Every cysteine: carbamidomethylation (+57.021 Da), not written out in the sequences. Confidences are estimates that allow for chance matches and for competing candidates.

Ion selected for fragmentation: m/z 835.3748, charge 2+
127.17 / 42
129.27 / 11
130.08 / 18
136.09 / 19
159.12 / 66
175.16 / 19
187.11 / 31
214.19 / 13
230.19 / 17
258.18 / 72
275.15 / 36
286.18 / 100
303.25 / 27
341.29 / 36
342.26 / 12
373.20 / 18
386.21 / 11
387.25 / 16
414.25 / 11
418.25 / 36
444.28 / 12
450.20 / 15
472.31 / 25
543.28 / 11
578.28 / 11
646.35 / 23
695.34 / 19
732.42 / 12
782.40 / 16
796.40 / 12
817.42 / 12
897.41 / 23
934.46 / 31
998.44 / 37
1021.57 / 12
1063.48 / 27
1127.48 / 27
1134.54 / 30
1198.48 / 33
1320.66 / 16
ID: VWWAETTW[Dioxidation]QM[Oxidation]QR
Probability: 90%
PTMs: dioxidation on W8 and oxidation on M10
Elemental formula: C75H104N20O22S
Precursor error: -0.3 ppm
Explained intensity: 48%
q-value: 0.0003
Observed mass: 1668.735 Da
Ions assigned:
| m/z | ion |
|---|---|
| 175.16 | y1 |
| 303.25 | y2 |
| 450.20 | y3 |
| 578.28 | y4 |
| 796.40 | y5 |
| 897.41 | y6 |
| 998.44 | y7 |
| 1127.48 | y8 |
| 1198.48 | y9 |
| 286.18 | b2 |
| 472.31 | b3 |
| 543.28 | b4 |
| 258.18 | a2 |
| 444.28 | a3 |
| 159.12 | W immonium |

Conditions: Conditions of this sample: organism: Salmonella enterica serovar Typhimurium; material: cells; medium: M9CA medium with glucose. Proteins were proteolysed with trypsin. MS/MS acquired on Orbitrap Fusion Lumos. MS2 resolution: low (0.5 m/z tolerance).